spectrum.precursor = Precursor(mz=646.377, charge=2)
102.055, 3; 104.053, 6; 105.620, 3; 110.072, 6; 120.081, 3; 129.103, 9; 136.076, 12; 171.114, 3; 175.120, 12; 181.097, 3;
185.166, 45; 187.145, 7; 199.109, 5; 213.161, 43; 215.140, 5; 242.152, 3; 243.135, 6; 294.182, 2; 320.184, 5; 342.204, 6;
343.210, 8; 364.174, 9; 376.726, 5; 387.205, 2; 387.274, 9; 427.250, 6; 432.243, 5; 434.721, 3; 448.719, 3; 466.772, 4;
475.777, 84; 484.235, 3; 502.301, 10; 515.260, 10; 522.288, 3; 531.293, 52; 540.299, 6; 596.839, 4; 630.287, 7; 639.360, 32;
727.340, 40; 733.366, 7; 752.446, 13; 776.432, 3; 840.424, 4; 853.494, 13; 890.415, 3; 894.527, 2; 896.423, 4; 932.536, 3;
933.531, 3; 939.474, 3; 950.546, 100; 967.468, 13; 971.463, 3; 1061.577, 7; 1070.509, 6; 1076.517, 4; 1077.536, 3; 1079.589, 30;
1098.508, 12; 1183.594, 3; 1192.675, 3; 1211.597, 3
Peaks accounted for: 175.120: y1 +R | 387.274: y3 +LV | 502.301: y4 +D | 639.360: y5 +H | 320.184: y5++ | 752.446: y6 +I | 376.726: y6++ | 853.494: y7 +T | 427.250: y7++ | 950.546: y8 +P | 475.777: y8++ | 1079.589: y9 +E | 1192.675: y10 +L | 596.839: y10++ | 213.161: b2 +VL | 342.204: b3 +E | 932.536: y8-H2O | 466.772: y8-H2O++ | 1061.577: y9-H2O | 531.293: y9-H2O++ | 185.166: a2 | 171.114: internal-PT-CO | 181.097: internal-PT-H2O | 187.145: internal-TI-CO | 199.109: internal-PT | 215.140: internal-TI | 243.135: internal-LE | 102.055: Imm-E | 110.072: Imm-H
Interpretation: VLEPTIHDLVR [99%]
PTMs: none
Molecular formula: C58H98N16O17
Explained intensity: 71%
Taxon: Nitratidesulfovibrio vulgaris
Measured neutral mass: 1290.739 Da

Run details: The study's record names Nitratidesulfovibrio vulgaris str. Hildenborough and Methanococcus maripaludis S2. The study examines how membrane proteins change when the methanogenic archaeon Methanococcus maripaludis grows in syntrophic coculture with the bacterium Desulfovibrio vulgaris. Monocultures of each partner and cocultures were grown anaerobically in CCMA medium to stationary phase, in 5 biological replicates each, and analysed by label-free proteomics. Proteins were proteolysed with trypsin. Precursors were fragmented using HCD; instrument: Orbitrap Exploris 480.